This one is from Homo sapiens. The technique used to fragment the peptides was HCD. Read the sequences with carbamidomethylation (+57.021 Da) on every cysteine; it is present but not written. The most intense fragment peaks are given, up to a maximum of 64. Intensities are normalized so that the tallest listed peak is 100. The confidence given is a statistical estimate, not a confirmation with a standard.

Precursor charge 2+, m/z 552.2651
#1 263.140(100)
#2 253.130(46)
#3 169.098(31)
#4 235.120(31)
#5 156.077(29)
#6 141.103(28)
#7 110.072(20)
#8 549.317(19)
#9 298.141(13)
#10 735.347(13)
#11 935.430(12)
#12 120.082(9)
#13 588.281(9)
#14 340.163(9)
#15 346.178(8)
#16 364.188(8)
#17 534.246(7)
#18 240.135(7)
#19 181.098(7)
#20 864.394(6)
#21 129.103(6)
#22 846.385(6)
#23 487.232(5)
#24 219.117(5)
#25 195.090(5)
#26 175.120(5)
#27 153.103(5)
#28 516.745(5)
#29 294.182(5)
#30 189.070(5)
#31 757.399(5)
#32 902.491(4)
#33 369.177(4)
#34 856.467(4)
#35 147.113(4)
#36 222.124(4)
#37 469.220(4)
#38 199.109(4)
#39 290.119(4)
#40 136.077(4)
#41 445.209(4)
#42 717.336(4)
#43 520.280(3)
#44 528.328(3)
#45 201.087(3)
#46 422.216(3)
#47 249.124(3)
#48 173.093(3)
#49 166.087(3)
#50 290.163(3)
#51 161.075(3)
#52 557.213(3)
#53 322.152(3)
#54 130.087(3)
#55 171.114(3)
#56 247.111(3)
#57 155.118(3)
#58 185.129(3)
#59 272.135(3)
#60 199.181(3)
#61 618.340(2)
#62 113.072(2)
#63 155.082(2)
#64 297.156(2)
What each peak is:
156.077,y1 +H
253.130,y2 +P
340.163,y3 +S
487.232,y4 +F
588.281,y5 +T
735.347,y6 +F
864.394,y7 +Q(+0.98)
935.430,y8 +A
516.745,y9^2 +P
169.098,b2 +AP
240.135,b3 +A
369.177,b4 +Q(+0.98)
235.120,y2-H2O
322.152,y3-H2O
469.220,y4-H2O
717.336,y6-H2O
846.385,y7-H2O
222.124,b3-H2O
141.103,a2
173.093,int(AQ(+0.98)-CO)
201.087,int(AQ(+0.98))
249.124,int(FT)
298.141,int(PAQ(+0.98))
445.209,int(PAQ(+0.98)F)
110.072,imm. H
120.082,imm. F
Peptide call: APAQ(+0.98)FTFSPH
Estimated probability: 99%
Modified residues: deamidation on Q4
Elemental formula: C52H70N12O15
Calculated mass: 1102.5084 Da
Matched intensity: 54%
Taxon: Homo sapiens